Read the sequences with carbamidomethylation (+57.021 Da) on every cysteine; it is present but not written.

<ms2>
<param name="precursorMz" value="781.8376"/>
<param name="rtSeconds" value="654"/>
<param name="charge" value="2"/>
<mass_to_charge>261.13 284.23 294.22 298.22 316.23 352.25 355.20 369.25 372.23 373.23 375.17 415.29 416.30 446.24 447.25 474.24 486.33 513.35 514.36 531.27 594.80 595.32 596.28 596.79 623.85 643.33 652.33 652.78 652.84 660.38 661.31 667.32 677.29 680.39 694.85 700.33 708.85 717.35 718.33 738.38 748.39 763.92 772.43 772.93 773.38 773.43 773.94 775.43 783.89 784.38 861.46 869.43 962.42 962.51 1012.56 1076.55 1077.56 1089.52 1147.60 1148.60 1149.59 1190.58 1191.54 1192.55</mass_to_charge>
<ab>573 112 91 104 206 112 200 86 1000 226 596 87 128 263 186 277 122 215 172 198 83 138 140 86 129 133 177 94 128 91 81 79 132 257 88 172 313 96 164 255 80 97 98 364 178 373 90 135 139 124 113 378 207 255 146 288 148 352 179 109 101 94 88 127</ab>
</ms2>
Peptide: MENVGYMHTQPQQ - high, 99%
Modified residues: none
Chemical formula: C65H99N19O22S2
Theoretical neutral mass: 1561.6653 Da
Error: -3.0 ppm
Species: Saccharomyces cerevisiae
Observed mass: 1561.661 Da
Peptide ends: one end was not made by the enzyme
Assignments:
- 372.23: y3
- 375.17: b3
- 261.13: b2
- 869.43: y7
- 772.93: parent-H2O²⁺
- 1089.52: y9
- 708.85: b12²⁺
- 474.24: b4
- 446.24: a4
- 738.38: y6
- 962.51: b8
- 373.23: y3 M+1
- 355.20: y3-NH3
- 531.27: b5
- 677.29: b6-NH3
- 594.80: y10²⁺

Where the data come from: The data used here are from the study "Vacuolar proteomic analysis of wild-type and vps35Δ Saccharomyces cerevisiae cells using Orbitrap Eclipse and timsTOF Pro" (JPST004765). Sample species: Saccharomyces cerevisiae. Experimental condition: strain: BY4741; material: isolated vacuoles; genotype: vps35 deletion; time: stationary phase. For digestion, trypsin was used. Fragment m/z values are accurate only to about 0.5.